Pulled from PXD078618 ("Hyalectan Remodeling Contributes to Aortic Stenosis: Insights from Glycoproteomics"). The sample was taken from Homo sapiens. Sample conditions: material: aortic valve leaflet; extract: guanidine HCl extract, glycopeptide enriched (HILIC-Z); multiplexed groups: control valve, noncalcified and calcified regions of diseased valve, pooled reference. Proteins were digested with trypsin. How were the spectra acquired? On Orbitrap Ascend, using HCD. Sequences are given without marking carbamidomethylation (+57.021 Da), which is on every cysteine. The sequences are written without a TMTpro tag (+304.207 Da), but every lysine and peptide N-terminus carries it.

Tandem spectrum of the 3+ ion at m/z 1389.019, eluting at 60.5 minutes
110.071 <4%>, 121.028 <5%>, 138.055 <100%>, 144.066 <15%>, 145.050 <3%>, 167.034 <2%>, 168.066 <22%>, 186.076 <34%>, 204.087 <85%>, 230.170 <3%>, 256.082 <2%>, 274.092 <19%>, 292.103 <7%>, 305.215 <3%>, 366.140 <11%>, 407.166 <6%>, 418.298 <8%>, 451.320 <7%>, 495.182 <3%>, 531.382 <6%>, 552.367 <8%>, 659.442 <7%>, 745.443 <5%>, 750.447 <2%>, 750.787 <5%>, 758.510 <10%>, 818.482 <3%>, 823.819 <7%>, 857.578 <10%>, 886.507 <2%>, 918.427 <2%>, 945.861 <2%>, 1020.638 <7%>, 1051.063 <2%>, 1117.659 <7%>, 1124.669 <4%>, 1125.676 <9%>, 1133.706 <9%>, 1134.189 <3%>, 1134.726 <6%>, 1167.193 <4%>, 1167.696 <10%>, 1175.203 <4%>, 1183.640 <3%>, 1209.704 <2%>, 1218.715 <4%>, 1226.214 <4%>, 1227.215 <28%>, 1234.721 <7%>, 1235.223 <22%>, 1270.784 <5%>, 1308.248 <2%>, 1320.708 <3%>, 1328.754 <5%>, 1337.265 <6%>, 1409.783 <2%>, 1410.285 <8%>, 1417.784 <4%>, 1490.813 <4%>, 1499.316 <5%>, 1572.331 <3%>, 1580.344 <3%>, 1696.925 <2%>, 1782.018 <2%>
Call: LLQVVYLHSNN(+1913.68)ITK via the M+1 peak (fairly high, 90%)
Molecular formula: C164[13C]14H293N27[15N]4O80
Explained intensity: 72%
Cleavages seen: 9 of 13
Protein: Biglycan (BGN, P21810)
Protein positions: 301-314
Protein's organism: Homo sapiens
Precursor neutral mass: 4164.035 Da (M+1 peak)
Order not shown by the fragments: L7-H8, S9-I12
Annotation:
m/z 451.320: y1 +K
m/z 552.367: y2 +T
m/z 418.298: b1 +L
m/z 531.382: b2 +L
m/z 659.442: b3 +Q
m/z 758.510: b4 +V
m/z 857.578: b5 +V
m/z 1020.638: b6 +Y
m/z 1270.784: b8 +LH
m/z 1782.018: b13-H2O
m/z 138.055: HexNAc fragment
m/z 144.066: HexNAc fragment
m/z 168.066: HexNAc-2H2O
m/z 186.076: HexNAc-H2O
m/z 204.087: HexNAc
m/z 274.092: NeuAc-H2O
m/z 292.103: NeuAc
m/z 366.140: HexHexNAc
m/z 750.787: Y0^3
m/z 818.482: Y1^3
m/z 1125.676: Y0^2
m/z 1227.215: Y1^2
m/z 1328.754: Y2^2
m/z 1409.783: Y3^2
m/z 1490.813: Y4^2
m/z 110.071: immonium H
m/z 305.215: cleaved tag
m/z 1410.285: Y3^2+i